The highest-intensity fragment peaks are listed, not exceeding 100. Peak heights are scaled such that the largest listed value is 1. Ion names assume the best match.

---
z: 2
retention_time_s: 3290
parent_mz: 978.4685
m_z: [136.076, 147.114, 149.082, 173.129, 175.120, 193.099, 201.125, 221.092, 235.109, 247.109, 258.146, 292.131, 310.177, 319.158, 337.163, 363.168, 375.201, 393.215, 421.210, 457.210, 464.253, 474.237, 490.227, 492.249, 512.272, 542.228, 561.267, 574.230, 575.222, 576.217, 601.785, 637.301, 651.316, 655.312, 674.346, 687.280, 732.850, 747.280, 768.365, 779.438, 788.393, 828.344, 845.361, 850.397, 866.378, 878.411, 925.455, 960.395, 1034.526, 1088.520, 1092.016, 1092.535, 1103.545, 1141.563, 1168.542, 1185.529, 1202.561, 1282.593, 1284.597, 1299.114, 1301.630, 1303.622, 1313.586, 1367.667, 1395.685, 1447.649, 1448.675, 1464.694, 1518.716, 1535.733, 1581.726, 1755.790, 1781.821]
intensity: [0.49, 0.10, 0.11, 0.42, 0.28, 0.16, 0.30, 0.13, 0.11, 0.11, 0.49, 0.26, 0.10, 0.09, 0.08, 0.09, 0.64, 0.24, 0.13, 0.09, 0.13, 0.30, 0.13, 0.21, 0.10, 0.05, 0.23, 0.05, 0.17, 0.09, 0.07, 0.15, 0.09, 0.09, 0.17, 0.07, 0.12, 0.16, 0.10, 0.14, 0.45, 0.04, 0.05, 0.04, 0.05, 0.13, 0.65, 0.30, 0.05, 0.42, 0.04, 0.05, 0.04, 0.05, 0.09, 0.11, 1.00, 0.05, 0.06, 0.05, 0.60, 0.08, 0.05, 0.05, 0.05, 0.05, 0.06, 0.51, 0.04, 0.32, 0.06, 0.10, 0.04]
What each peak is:
175.120  y1
375.201  y3
490.227  y4
561.267  y5
674.346  y6
788.393  y7
925.455  y8
1088.520  y9
1202.561  y10
601.785  y10(2+)
1301.630  y11
651.316  y11(2+)
1464.694  y12
732.850  y12(2+)
1535.733  y13
768.365  y13(2+)
878.411  y15(2+)
201.125  b2
258.146  b3
421.210  b4
492.249  b5
655.312  b6
1168.542  b10
1282.593  b11
1395.685  b12
1581.726  b14
1781.821  b16
1185.529  y10-17
1284.597  y11-17
1518.716  y13-17
474.237  b5-18
637.301  b6-18
173.129  a2
393.215  a4
464.253  a5
193.099  int. GY-28
221.092  int. GY
235.109  int. YA
292.131  int. GYA
136.076  Y immonium
Leading candidate: SLGYAYVNYHNLADAER 0.99
Modified residues: none
Chemical formula: C87H126N24O28
Intensity explained: 79%
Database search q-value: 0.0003
Protein match: Polyadenylate-binding protein (PF3D7_1224300, Q8I5H4)
Residues: 56-72
Organism: Plasmodium falciparum
Measured neutral mass: 1954.922 Da
Residues the ladder does not order: S1-L2, A15-E16

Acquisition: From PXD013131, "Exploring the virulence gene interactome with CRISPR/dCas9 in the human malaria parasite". Origin (species): Plasmodium falciparum 3D7. Conditions of this sample: strain: 3D7. The proteins were cleaved with trypsin. The instrument in this experiment was Q Exactive HF-X; ions were fragmented by HCD.